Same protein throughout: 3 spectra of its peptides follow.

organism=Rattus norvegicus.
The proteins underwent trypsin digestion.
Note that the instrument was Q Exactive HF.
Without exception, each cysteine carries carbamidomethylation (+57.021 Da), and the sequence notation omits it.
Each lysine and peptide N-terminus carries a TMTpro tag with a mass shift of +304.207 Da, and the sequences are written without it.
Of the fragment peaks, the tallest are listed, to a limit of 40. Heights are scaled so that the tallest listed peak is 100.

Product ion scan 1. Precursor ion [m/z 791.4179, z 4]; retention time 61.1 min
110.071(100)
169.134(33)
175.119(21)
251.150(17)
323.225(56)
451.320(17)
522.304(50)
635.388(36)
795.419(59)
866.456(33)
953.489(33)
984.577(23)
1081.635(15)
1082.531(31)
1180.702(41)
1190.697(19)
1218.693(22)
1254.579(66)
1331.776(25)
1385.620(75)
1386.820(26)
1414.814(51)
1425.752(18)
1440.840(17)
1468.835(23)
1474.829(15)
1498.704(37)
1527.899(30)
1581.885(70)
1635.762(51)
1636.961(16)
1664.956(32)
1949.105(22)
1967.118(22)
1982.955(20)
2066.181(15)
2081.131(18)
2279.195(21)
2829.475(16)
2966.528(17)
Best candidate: PVHTTILNPHIHLMGDESACIAYIR
Confidence: firm
Assigned peaks: 110.071 imm(H) | 1385.620 y12 | 1254.579 y11 | 795.419 y6 | 1635.762 y14 | 1414.814 b10 | 522.304 y4 | 1180.702 b8 | 1498.704 y13 | 635.388 y5 | 953.489 y8 | 866.456 y7 | 1664.956 b12 | 1082.531 y9 | 1527.899 b11 | 1386.820 a10 | 175.119 y1 | 2279.195 b18-H2O | 1982.955 y17 | 2081.131 b16 | 251.150 int HI | 1636.961 a12

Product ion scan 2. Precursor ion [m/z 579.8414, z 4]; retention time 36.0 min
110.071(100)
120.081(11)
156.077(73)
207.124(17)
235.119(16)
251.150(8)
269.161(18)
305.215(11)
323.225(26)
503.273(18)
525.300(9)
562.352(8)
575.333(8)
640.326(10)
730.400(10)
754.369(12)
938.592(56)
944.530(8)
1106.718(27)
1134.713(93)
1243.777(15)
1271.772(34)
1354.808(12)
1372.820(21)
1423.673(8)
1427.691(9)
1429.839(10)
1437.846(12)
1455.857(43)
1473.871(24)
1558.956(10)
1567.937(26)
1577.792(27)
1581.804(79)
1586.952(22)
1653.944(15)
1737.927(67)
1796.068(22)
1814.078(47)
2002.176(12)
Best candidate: NSKPVHTTILNPHIH
Confidence: firm
Assigned peaks: 110.071 imm(H) | 1134.713 b5 | 156.077 y1 | 938.592 b3 | 1814.078 b11 | 1455.857 b8-H2O | 1271.772 b6 | 1106.718 a5 | 1473.871 b8 | 1796.068 b11-H2O | 1586.952 b9 | 1372.820 b7 | 503.273 y4 | 269.161 y2 | 207.124 int PH-CO | 235.119 int PH | 1243.777 a6 | 1354.808 b7-H2O | 305.215 intact tag | 1558.956 a9 | 730.400 y6 | 944.530 y8 | 251.150 y2-H2O | 575.333 parent-H2O++++

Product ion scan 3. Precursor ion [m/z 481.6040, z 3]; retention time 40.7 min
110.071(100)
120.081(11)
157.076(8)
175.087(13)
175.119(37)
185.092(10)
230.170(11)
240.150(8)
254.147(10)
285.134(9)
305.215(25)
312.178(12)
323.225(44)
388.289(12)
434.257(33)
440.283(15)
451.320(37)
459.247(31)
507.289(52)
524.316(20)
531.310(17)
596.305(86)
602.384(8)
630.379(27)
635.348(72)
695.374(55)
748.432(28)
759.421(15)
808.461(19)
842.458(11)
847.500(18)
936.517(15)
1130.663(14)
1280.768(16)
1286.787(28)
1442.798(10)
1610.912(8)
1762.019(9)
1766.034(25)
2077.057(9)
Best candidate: W(+15.99)QIVHFHR
Confidence: good
Assigned peaks: 110.071 imm(H) | 596.305 y4 | 635.348 b2 | 695.374 y5 | 507.289 b1 | 175.119 y1 | 459.247 y3 | 748.432 b3 | 305.215 intact tag | 808.461 y6 | 847.500 b4 | 936.517 y7 | 312.178 y2 | 120.081 imm(F) | 1442.798 parent | 285.134 int HF

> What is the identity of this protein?
Calcium/calmodulin-dependent protein kinase type II subunit alpha (Camk2a, P11275).

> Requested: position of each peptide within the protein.
NSKPVHTTILNPHIH (406-420), PVHTTILNPHIHLMGDESACIAYIR (409-433), WQIVHFHR (462-469).

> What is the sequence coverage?
8% (36 of 478 residues).